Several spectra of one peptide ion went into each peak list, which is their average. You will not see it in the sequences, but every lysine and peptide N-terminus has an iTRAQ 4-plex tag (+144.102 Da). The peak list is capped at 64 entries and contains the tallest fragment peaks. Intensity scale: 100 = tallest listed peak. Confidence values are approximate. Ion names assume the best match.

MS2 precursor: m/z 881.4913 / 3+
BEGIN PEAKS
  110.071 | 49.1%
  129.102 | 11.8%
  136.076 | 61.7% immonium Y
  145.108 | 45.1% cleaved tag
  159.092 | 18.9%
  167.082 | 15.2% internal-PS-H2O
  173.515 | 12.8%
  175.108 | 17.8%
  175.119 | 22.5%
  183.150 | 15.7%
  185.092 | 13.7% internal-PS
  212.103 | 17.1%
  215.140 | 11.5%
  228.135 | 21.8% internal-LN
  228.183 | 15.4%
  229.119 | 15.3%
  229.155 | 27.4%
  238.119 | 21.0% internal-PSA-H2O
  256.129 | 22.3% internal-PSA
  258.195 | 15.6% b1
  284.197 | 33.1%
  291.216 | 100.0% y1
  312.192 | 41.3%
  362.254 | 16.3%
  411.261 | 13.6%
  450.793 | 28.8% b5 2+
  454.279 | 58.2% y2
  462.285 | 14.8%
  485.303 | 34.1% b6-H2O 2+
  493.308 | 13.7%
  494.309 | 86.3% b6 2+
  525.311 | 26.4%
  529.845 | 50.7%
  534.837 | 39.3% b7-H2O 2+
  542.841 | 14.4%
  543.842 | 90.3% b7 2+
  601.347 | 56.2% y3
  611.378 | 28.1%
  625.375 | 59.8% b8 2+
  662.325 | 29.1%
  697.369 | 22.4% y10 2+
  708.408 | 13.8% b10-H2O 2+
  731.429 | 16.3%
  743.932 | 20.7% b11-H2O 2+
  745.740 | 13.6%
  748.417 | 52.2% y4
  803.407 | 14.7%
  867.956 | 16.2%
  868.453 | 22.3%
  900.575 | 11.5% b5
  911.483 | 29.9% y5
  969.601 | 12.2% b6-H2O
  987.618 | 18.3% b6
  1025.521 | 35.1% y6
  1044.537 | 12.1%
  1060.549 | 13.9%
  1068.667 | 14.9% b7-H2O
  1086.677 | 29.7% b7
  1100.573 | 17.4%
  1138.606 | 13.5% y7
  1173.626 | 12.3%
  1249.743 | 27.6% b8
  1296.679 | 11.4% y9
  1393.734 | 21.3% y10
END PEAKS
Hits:
1) LLKQESVYPSALNYFFYK | very strong
Share of listed intensity explained: 63%
Order taken from the database: L2-E5, S10-A11

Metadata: Taxonomy: Plasmodium falciparum. Fragmentation method: HCD.